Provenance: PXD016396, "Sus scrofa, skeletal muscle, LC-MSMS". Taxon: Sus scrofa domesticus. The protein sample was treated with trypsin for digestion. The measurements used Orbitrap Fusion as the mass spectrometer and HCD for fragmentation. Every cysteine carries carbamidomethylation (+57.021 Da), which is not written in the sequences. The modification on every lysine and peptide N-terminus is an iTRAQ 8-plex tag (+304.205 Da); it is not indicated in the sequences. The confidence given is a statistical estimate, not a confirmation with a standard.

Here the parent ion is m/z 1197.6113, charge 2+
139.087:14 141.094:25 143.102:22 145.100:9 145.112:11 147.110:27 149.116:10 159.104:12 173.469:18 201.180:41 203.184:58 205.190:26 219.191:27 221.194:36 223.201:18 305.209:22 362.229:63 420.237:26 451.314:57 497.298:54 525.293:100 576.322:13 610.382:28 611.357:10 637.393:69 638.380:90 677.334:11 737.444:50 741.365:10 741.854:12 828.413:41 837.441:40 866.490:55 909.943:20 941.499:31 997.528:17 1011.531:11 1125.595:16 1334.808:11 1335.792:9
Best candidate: GYIVEMQEEGTTDWK
How sure: 0.99
Mods: only the fixed ones
Monoisotopic mass: 2393.2034 Da
Mass error: +1.9 ppm
Bonds covered: 10 of 14
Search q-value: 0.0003
Residues whose order the peaks leave open: G10-D13
Fragment assignments:
525.293 → b2
638.380 → b3
637.393 → y2
362.229 → b1
451.314 → y1
866.490 → b5
497.298 → a2
737.444 → b4
610.382 → a3
305.209 → cleaved tag
997.528 → b6
1125.595 → b7
1011.531 → y6